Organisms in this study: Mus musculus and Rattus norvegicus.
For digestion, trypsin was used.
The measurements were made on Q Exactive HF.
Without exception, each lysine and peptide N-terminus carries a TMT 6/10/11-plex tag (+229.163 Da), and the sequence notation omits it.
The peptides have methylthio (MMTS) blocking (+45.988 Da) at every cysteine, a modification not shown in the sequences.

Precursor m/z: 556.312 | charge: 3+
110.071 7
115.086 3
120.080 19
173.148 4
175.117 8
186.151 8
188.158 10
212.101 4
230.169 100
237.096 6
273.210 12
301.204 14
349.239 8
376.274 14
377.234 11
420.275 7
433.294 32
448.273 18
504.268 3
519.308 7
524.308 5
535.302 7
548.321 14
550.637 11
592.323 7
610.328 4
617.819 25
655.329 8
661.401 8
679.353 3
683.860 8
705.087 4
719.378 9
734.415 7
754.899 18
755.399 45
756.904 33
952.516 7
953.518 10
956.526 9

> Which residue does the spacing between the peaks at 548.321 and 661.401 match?
Taking the difference yields 113.080, in agreement with leucine or isoleucine (L/I), residue mass 113.084.

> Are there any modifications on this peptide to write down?
Modifications to report: none.

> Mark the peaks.
mz,ion
120.080,immonium F
230.169,cleaved tag
273.210,a1
301.204,b1
376.274,y1
420.275,a2
433.294,y2
448.273,b2
535.302,b3
548.321,y3
550.637,parent-NH3+++
592.323,b4
610.328,y10++
617.819,b10++
661.401,y4
679.353,b5
683.860,y11++

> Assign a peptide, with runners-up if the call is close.
AFSGSGNRLDGK
Certainty: 99%
Also possible: none

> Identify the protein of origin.
Ubiquitin recognition factor in ER-associated degradation protein 1 (Ufd1, P70362, Mus musculus), residues 227 to 238 (not unique: other genes encoding it, 1).

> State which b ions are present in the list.
b1, b2, b3, b4, b5 and b10.